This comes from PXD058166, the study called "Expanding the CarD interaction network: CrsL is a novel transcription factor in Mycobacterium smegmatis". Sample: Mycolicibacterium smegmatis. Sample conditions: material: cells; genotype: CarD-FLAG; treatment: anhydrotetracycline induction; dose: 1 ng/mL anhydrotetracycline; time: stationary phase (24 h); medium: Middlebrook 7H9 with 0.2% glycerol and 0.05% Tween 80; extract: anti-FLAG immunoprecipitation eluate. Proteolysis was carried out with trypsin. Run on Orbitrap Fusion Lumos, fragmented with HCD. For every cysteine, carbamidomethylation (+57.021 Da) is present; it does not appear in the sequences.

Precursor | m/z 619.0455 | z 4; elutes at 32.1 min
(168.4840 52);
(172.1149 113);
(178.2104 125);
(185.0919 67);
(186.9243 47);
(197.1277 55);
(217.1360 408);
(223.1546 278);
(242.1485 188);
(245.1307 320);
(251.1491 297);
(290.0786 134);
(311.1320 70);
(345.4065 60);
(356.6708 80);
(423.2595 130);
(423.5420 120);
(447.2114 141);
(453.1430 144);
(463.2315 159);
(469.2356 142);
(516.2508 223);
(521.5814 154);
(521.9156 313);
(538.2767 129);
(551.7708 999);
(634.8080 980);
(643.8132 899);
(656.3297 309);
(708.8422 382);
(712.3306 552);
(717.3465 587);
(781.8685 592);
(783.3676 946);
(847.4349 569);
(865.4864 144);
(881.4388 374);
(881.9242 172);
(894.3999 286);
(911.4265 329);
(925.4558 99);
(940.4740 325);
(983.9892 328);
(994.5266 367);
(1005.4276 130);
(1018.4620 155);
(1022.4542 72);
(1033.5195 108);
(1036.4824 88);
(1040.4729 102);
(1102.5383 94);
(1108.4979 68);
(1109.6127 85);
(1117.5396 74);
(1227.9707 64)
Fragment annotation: 423.2595 y3, 712.3306 y5, 356.6708 y5^2, 783.3676 y6, 911.4265 y7, 1040.4729 y8, 251.1491 b2, 516.2508 b9^2, 1102.5383 b10, 551.7708 b10^2, 643.8132 b12^2, 717.3465 b13^2, 781.8685 b14^2, 521.5814 b14^3, 894.3999 y7-NH3, 447.2114 y7-H2O^2, 1022.4542 y8-H2O, 634.8080 b12-H2O^2, 223.1546 a2, 185.0919 int PS, 290.0786 int CE, 453.1430 int CEY
Match: HIEVDRHSGAPSFEQACEYLK
Est. probability: 0.90
Chemical formula: C107H161N31O35S
Precursor mass error: +1.5 ppm
Matched intensity: 57%
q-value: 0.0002
Species: Mycolicibacterium smegmatis
Observed mass: 2472.153 Da